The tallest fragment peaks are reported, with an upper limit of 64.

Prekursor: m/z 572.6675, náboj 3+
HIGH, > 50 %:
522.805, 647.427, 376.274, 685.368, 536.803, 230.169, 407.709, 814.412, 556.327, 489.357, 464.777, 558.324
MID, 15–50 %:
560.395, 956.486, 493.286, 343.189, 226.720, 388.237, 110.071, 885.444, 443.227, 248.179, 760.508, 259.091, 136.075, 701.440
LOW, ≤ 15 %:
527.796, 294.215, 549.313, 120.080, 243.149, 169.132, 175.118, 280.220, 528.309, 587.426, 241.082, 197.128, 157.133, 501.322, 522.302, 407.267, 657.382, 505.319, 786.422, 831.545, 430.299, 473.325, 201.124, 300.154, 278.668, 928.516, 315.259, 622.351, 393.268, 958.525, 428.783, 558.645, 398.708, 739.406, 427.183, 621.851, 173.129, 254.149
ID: [TMT6plex]-SAPAEEAAISALK[TMT6plex] (confidence 99%)
Modifications: a TMT 6/10/11-plex tag on the N-terminus and a TMT 6/10/11-plex tag on K13; Chemical formula: C70[13C]8H132N16[15N]2O24; Monoisotopic mass: 1714.9871 Da; Mass error: -3.7 ppm; Share of listed intensity explained: 44%; Cleavages seen: 10 of 12; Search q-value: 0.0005; Observed mass: 1714.981 Da; Cleavage: one end was not made by the enzyme
Fragment matches: 230.169 [whole tag], 376.274 [y1], 388.237 [b2], 407.267 [y6-H2O++], 427.183 [int PAEE], 489.357 [y2], 556.327 [b4], 560.395 [y3], 647.427 [y4], 657.382 [a5], 685.368 [b5], 760.508 [y5], 786.422 [a6], 814.412 [b6], 831.545 [y6], 885.444 [b7], 956.486 [b8]

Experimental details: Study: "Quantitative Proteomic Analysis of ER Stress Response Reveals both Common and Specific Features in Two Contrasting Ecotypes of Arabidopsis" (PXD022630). Organism(s): Arabidopsis thaliana. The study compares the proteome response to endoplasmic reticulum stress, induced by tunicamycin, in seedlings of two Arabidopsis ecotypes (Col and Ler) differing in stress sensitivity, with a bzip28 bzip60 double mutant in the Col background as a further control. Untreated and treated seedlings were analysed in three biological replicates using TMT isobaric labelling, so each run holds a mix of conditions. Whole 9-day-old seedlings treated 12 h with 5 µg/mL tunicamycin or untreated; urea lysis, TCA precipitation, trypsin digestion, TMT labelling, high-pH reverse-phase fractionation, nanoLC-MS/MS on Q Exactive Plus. Recorded for this sample: material: whole seedlings. Peptides were produced with trypsin as the protease. MS/MS fragmentation: HCD.